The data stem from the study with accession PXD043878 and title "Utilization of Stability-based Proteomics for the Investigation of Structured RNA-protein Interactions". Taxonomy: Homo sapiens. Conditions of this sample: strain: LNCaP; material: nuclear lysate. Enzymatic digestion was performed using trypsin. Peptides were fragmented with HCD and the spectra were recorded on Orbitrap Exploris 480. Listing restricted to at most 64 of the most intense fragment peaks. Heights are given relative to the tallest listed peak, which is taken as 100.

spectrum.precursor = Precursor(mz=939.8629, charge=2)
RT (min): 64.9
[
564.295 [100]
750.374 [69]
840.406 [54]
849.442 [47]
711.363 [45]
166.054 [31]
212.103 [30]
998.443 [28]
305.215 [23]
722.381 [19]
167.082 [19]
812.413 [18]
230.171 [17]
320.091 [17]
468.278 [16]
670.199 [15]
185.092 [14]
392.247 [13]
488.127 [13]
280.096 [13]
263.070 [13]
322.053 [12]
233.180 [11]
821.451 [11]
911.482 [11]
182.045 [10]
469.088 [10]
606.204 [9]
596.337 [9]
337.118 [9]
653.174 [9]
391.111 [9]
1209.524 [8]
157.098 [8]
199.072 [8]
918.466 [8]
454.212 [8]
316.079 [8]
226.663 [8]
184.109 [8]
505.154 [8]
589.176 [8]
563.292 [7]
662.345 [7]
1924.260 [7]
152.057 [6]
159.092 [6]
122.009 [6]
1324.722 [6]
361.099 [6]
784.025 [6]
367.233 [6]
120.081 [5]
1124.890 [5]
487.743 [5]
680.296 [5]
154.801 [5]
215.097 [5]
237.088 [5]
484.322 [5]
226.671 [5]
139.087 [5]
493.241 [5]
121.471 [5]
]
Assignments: 166.05 y1 +M[Oxidation]; 280.10 y2 +N; 337.12 y3 +G; 670.20 y6 +PSC[Methylthio]; 392.25 b1 +[TMTpro]-S; 564.30 b3 +GD; 750.37 b4 +W; 849.44 b5 +V; 998.44 b6 +C[Methylthio]; 263.07 y2-NH3; 320.09 y3-NH3; 469.09 y4-NH3; 606.20 y6-CH4SO; 653.17 y6-NH3; 722.38 a4; 821.45 a5; 157.10 int PS-CO; 167.08 int PS-H2O; 184.11 int PN-CO; 185.09 int PS; 212.10 int PN; 361.10 int C[Methylthio]PN; 391.11 int PSC[Methylthio]G; 505.15 int PSC[Methylthio]GN; 159.09 imm W; 305.22 cleaved tag
Call: [TMTpro]-SGDWVC[Methylthio]PNPSC[Methylthio]GNM[Oxidation] - 99%
PTMs: a TMTpro tag on the N-terminus, methylthio (MMTS) blocking on C6, methylthio (MMTS) blocking on C11 and oxidation on M14 | Elemental formula: C69[13C]7H116N18[15N]2O25S5 | Precursor mass error: -4.6 ppm | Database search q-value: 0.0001 | Taxon: Homo sapiens | Measured neutral mass: 1877.711 Da | Termini: one end was not made by the enzyme | Order not fixed by the main ion series: G2-D3, P7-N8, P9-C11